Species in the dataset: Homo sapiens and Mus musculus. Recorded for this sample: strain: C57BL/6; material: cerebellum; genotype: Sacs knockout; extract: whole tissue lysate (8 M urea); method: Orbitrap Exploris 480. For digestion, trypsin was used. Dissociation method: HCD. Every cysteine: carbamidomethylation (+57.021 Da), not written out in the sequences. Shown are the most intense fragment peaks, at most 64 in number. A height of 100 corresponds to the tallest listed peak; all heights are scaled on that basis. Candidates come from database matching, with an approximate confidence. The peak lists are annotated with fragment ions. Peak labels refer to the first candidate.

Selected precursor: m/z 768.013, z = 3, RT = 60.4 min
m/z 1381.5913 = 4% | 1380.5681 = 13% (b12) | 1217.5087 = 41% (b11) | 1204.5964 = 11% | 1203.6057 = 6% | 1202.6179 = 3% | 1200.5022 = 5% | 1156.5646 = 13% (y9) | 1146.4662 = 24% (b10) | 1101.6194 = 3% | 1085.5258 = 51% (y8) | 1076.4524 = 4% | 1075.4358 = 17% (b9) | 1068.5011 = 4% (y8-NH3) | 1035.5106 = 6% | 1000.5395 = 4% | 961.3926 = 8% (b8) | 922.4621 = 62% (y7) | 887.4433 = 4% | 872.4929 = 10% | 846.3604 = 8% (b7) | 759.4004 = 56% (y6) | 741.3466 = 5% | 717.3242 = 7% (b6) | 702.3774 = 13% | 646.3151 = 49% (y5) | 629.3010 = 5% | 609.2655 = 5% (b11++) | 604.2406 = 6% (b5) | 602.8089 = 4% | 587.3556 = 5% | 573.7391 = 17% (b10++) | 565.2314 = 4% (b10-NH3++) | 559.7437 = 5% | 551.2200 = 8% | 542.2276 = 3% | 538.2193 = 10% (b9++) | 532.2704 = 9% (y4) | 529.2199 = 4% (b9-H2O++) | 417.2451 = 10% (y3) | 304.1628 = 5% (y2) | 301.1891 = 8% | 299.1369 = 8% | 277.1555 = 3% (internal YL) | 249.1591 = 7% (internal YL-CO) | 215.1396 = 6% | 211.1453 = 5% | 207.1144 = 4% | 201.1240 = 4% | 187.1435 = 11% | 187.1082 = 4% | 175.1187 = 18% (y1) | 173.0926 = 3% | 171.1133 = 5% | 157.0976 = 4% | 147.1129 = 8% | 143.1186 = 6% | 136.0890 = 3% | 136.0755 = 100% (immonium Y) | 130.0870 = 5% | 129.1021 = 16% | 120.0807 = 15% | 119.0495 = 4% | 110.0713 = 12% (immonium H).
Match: SSEYHLEDNAAYYLNDLER (0.99)
Modifications: none | Explained intensity: 71% | Bond coverage: 14 of 18 | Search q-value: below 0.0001 | Precursor neutral mass: 2301.017 Da | Residues whose order the peaks leave open: S1-H5